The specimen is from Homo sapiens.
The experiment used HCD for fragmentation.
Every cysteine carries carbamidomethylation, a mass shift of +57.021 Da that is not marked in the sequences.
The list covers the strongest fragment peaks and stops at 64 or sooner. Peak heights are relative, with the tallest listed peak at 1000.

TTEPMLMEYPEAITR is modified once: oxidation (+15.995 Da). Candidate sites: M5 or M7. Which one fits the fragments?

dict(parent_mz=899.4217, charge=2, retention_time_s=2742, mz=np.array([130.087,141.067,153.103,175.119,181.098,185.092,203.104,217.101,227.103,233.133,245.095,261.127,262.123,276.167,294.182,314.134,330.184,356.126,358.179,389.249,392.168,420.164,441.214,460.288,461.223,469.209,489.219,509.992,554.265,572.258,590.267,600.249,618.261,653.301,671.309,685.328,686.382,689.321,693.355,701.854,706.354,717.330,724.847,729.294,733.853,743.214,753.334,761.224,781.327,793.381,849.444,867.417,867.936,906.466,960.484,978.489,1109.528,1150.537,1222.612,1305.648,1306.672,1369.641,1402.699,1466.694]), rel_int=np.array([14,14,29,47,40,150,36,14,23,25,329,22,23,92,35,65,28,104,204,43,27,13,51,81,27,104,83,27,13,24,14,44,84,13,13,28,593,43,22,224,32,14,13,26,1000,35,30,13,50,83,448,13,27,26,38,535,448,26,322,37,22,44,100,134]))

Site = M5; peptide = TTEPM[Oxidation]LMEYPEAITR. Ion(s) b6 at 689.321, y9 at 1109.528 and y10 at 1222.612: match for M5, no match for M7.

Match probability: 99%
Explained peaks:
y1 +R: 175.119
y2 +T: 276.167
y3 +I: 389.249
y4 +A: 460.288
y6 +PE: 686.382
y7 +Y: 849.444
y8 +E: 978.489
y9 +M: 1109.528
y10 +L: 1222.612
y11 +M[Oxidation]: 1369.641
y11++: 685.328
y12 +P: 1466.694
y12++: 733.853
b2 +TT: 203.104
b6: 689.321
y8-H2O: 960.484
y11-CH4SO: 1305.648
y12-CH4SO: 1402.699
y12-CH4SO++: 701.854
y12-H2O++: 724.847
b2-H2O: 185.092
b3-H2O: 314.134
b6-H2O: 671.309
internal PM[Oxidation]-CO: 217.101
internal EP: 227.103
internal M[Oxidation]L-CO: 233.133
internal PM[Oxidation]: 245.095
internal M[Oxidation]L: 261.127
internal PM[Oxidation]L: 358.179
internal M[Oxidation]LM: 392.168
internal PM[Oxidation]LM: 489.219
internal PM[Oxidation]LME: 618.261
internal PM[Oxidation]LMEY: 781.327